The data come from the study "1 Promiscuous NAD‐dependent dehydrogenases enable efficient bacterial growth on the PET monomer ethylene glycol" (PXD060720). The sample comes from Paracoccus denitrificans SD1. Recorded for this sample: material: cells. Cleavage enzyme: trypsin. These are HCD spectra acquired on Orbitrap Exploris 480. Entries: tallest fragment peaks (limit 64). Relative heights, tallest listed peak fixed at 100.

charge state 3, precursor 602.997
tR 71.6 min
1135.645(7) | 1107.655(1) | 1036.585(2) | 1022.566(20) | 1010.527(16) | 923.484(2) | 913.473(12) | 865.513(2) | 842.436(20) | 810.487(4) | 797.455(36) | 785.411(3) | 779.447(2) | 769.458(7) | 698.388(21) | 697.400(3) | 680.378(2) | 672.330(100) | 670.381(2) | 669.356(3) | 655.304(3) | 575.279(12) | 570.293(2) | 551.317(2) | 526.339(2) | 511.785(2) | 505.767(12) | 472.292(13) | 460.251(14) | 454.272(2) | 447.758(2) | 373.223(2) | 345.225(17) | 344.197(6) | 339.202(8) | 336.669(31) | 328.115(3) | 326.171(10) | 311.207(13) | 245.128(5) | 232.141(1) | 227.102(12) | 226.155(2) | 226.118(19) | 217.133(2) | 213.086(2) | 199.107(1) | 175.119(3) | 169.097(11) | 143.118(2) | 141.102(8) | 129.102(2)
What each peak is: 175.119 y1 +R, 232.141 y2 +G, 345.225 y3 +L, 460.251 y4 +D, 575.279 y5 +D, 672.330 y6 +P, 336.669 y6^2, 785.411 y7 +L, 842.436 y8 +G, 913.473 y9 +A, 1010.527 y10 +P, 505.767 y10^2, 226.155 b2 +KP, 373.223 b3 +F, 472.292 b4 +V, 698.388 b6 +PE, 797.455 b7 +V, 447.758 b8^2 +P, 1022.566 b10 +AG, 511.785 b10^2, 1135.645 b11 +L, 655.304 y6-NH3, 680.378 b6-H2O, 779.447 b7-H2O, 769.458 a7, 1107.655 a11, 141.102 int(PA-CO), 169.097 int(PA), 199.107 int(PE-CO), 213.086 int(PD), 217.133 int(PF-CO), 226.118 int(PAG), 227.102 int(PE), 245.128 int(PF), 326.171 int(VPE), 328.115 int(PDD), 339.202 int(PAGL), 344.197 int(PFV), 570.293 int(PFVPE), 669.356 int(PFVPEV)
Hits: {"KPFVPEVPAGLPDDLGR": "secure, 99%"}
Chemical formula: C83H131N21O24
Calculated monoisotopic mass: 1805.9676 Da
Bonds covered: 14 of 16
Protein: Formyl transferase N-terminal domain-containing protein (Pden_0090, A1AY63)
Position in protein: 35-51
Order not shown by the fragments: K1-P2, P5-E6